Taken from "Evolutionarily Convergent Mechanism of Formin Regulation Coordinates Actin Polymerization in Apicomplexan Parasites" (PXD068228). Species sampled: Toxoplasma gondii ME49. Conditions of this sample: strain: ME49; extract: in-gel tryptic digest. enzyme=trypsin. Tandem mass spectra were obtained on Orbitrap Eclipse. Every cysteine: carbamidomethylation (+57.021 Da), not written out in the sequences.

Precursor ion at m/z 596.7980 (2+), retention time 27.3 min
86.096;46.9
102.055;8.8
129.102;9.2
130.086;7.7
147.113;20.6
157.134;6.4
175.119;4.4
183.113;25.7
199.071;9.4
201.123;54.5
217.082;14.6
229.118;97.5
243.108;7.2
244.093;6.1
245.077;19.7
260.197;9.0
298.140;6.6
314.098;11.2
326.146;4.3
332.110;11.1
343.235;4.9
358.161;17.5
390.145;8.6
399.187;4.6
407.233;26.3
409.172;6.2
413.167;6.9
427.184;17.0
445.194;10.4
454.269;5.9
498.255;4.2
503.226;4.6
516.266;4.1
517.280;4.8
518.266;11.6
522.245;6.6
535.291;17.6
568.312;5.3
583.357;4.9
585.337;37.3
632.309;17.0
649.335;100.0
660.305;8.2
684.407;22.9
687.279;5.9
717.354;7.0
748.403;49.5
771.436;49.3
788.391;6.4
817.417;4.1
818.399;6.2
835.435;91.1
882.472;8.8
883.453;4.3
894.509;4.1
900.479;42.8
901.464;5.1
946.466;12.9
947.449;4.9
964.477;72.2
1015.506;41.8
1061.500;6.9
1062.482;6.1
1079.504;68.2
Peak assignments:
y1 +K	147.113
y2 +I	260.197
y3 +M(ox)	407.233
y4 +Q	535.291
y5 +N	649.335
y6 +V	748.403
y7 +S	835.435
y8 +E	964.477
y9 +D	1079.504
b2 +LD	229.118
b3 +E	358.161
b4 +S	445.194
y1-H2O	129.102
y1-NH3	130.086
y3-CH4SO	343.235
y4-H2O	517.280
y4-NH3	518.266
y5-CH4SO	585.337
y5-NH3	632.309
y6-CH4SO	684.407
y7-CH4SO	771.436
y7-H2O	817.417
y8-CH4SO	900.479
y8-H2O	946.466
y8-NH3	947.449
y9-CH4SO	1015.506
y9-H2O	1061.500
y9-NH3	1062.482
b4-H2O	427.184
a2	201.123
int. ES-H2O	199.071
int. ES	217.082
int. NQ	243.108
int. DE	245.077
int. DES-H2O	314.098
int. DES	332.110
int. NQM(ox)	390.145
int. NQM(ox)I	503.226
imm. L/I	86.096
imm. E	102.055
Peptide call: LDESVNQM(ox)IK (99%)
Modifications: oxidation on M8; Chemical formula: C49H85N13O19S; Calculated monoisotopic mass: 1191.5805 Da; Precursor mass error: +0.8 ppm; Explained intensity: 87%; Bond coverage: 9 of 9; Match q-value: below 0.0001; Organism: Toxoplasma gondii; Neutral mass: 1191.581 Da; Order not shown by the fragments: none